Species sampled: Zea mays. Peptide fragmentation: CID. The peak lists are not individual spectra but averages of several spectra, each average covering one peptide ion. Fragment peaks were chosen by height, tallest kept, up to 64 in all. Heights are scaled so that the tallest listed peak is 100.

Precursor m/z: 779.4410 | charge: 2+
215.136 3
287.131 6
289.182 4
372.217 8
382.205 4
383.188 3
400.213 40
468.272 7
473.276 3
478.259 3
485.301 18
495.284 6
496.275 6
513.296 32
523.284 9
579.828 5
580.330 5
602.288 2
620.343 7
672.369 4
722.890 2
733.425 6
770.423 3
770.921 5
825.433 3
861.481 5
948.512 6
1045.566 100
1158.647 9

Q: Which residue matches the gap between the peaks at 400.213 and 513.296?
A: The spacing comes out at 113.083. That corresponds to leucine or isoleucine (L/I), residue mass 113.084.

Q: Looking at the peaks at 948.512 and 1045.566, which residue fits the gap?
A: The difference is 97.054, which corresponds to proline (P), residue mass 97.053.

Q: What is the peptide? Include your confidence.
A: LTGQIPSQLFQVAR
Probability correct: 99%

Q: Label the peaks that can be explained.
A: 215.136 is b2 | 287.131 is int. TGQ | 372.217 is a4 | 382.205 is b4-H2O | 383.188 is b4-NH3 | 400.213 is b4 | 473.276 is y4 | 485.301 is a5 | 495.284 is b5-H2O | 496.275 is b5-NH3 | 513.296 is b5 | 523.284 is y9^2+ | 579.828 is y10^2+ | 580.330 is y10^2+ 13C | 620.343 is y5 | 672.369 is y12^2+ | 722.890 is y13^2+ | 733.425 is y6 | 770.423 is precursor-H2O^2+ | 770.921 is precursor-NH3^2+ | 825.433 is b8 | 861.481 is y7 | 948.512 is y8 | 1045.566 is y9 | 1158.647 is y10

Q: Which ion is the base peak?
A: Ion y9 is the peak at m/z 1045.566: the last 9 residues (PSQLFQVAR), charge 1+.